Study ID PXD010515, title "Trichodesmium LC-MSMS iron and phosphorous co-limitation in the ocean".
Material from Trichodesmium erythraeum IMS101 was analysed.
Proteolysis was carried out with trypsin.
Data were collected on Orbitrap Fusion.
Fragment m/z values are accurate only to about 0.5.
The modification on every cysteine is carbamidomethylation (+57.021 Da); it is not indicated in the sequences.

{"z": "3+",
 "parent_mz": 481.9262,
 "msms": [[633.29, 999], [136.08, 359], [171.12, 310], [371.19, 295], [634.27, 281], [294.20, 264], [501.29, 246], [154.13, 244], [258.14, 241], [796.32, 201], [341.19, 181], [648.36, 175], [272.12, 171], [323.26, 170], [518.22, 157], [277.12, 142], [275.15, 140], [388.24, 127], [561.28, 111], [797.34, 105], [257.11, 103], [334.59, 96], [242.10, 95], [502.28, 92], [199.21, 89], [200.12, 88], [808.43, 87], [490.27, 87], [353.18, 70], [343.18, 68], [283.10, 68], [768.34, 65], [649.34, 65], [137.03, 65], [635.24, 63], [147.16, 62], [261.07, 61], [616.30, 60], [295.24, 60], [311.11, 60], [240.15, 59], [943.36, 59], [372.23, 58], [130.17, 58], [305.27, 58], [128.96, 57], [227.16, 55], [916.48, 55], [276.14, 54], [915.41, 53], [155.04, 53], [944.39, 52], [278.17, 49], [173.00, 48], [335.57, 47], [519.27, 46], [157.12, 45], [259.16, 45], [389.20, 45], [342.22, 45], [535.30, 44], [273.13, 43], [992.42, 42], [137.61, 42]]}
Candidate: RDVFDYFLIQK
Reliability: very strong
Modifications: none | Molecular formula: C69H102N16O18 | Calculated monoisotopic mass: 1442.7558 Da | Precursor error: +0.7 ppm | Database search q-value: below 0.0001 | Organism: Trichodesmium erythraeum | Observed mass: 1442.757 Da
Peak assignments: {"y1-NH3": 130.17, "immonium Y": 136.08, "y1": 147.16, "y2-H2O": 257.11, "y2-NH3": 258.14, "b2": 272.12, "y2": 275.15, "a3": 343.18, "b3-H2O": 353.18, "b3": 371.19, "b3 isotope": 372.23, "y3": 388.24, "y3 isotope": 389.20, "a4": 490.27, "y4": 501.29, "y4 isotope": 502.28, "b4": 518.22, "b4 isotope": 519.27, "b5-NH3": 616.30, "b5": 633.29, "b5 isotope": 634.27, "y5": 648.36, "b6": 796.32, "b6 isotope": 797.34, "b7": 943.36}